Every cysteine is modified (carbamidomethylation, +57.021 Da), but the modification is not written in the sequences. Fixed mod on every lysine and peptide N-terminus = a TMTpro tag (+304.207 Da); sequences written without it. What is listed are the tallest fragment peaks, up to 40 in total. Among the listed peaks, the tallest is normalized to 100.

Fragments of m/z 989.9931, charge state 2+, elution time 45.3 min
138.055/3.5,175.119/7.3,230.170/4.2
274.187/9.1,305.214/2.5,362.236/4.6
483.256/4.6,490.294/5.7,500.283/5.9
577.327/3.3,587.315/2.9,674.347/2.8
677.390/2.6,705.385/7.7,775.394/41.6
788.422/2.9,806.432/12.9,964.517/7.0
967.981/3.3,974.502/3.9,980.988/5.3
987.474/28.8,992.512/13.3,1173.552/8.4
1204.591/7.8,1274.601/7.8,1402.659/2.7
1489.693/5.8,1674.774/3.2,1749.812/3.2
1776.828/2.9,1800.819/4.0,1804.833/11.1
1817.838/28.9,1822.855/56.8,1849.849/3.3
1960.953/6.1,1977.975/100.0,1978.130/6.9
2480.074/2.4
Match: GQSQTWPDTSSPEVR (prob. 99%)
Modifications: only the fixed ones
Molecular formula: C78[13C]7H132N22[15N]2O30
Precursor mass error: -0.0 ppm
Matched intensity: 46%
Backbone bonds with an ion: 12 of 14
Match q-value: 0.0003
Protein: Serine/arginine repetitive matrix 2 (Srrm2, A0A8I6A2Y2)
Taxon: Rattus norvegicus
Order not shown by the fragments: P7-D8, P12-E13
Fragment ions: 175.119 = y1+, 274.187 = y2+, 500.283 = y4+, 587.315 = y5+, 674.347 = y6+, 775.394 = y7+, 987.474 = y9+, 1173.552 = y10+, 1274.601 = y11+, 1402.659 = y12+, 1489.693 = y13+, 362.236 = b1+, 490.294 = b2+, 577.327 = b3+, 705.385 = b4+, 806.432 = b5+, 992.512 = b6+, 1204.591 = b8+, 483.256 = y4-NH3+, 788.422 = b5-H2O+, 974.502 = b6-H2O+, 677.390 = a4+, 964.517 = a6+, 980.988 = p-H2O++, 305.214 = tag ion

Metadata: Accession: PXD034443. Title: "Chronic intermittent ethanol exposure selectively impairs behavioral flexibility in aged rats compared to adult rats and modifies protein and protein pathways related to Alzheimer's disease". Taxon: Rattus norvegicus. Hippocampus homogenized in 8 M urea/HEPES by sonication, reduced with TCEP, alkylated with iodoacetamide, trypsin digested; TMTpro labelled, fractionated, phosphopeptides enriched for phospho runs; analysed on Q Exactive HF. The proteins were cleaved with trypsin. The experiment used Q Exactive HF as its mass spectrometer.